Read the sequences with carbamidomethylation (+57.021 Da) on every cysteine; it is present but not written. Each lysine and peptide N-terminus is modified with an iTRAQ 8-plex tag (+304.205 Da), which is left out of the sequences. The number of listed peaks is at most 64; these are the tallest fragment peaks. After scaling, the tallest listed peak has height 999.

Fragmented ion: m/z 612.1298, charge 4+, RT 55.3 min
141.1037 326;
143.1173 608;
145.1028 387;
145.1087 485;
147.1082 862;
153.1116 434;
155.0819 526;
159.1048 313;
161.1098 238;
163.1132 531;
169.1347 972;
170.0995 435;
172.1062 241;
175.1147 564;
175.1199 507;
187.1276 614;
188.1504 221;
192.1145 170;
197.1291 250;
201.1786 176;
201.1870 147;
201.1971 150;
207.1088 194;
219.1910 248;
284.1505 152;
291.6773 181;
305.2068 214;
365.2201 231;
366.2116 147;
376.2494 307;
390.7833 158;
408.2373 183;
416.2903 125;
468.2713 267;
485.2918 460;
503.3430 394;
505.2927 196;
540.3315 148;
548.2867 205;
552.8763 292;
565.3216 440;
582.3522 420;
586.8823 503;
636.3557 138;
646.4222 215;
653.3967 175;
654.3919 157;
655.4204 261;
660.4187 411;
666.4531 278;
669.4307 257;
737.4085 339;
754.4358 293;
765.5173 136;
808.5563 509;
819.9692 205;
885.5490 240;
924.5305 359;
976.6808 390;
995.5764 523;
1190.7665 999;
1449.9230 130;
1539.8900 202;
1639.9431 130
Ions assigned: y1 at 175.1199 | y5^2 at 291.6773 | b1 at 376.2494 | internal-PPGR at 408.2373 | y4-17 at 468.2713 | y4 at 485.2918 | y5-17 at 565.3216 | y5 at 582.3522 | b6-18^2 at 586.8823 | y6-17 at 636.3557 | y6 at 653.3967 | b7-18^2 at 660.4187 | b7^2 at 669.4307 | y7-17 at 737.4085 | y7 at 754.4358 | b2 at 808.5563 | y9 at 924.5305 | y10 at 995.5764 | b6 at 1190.7665
Best hit: AKPVVSFIAGITAPPGRR (0.99)
Elemental formula: C98[13C]14H189N31[15N]2O27 | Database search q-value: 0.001 | Protein's organism: Mus musculus | Measured neutral mass: 2444.490 Da

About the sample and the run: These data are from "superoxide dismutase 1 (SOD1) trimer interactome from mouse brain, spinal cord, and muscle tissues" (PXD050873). Taxon: Mus musculus. Conditions of this sample: genotype: wild type; material: skeletal muscle; extract: bead-bound proteins from SOD1 pull-down. The sample was digested using trypsin. The spectra were recorded on 5800 TOF/TOF.